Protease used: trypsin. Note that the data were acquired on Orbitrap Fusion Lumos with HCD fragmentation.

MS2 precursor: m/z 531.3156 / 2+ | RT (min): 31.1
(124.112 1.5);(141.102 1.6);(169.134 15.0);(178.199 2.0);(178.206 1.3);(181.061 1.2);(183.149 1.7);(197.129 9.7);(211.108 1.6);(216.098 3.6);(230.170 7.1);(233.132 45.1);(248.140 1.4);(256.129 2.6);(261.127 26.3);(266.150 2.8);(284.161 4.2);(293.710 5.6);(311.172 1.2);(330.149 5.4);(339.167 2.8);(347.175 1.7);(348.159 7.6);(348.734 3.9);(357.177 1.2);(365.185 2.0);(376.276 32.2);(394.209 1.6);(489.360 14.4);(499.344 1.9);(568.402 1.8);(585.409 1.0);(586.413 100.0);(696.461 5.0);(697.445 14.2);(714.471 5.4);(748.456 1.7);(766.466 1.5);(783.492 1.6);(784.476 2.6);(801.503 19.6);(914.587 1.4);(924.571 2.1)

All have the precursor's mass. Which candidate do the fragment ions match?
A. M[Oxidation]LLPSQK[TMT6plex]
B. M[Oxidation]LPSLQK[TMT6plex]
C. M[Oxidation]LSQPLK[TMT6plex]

C. Series b and y, matched ions: 4 for A, 4 for B and 8 for C.

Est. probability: 0.99
Interpreted peaks:
376.276 y1
489.360 y2
586.413 y3
714.471 y4
801.503 y5
914.587 y6
261.127 b2
348.159 b3
568.402 y3-H2O
696.461 y4-H2O
697.445 y4-NH3
783.492 y5-H2O
784.476 y5-NH3
197.129 b2-CH4SO
284.161 b3-CH4SO
330.149 b3-H2O
233.132 a2
216.098 internal SQ
230.170 whole tag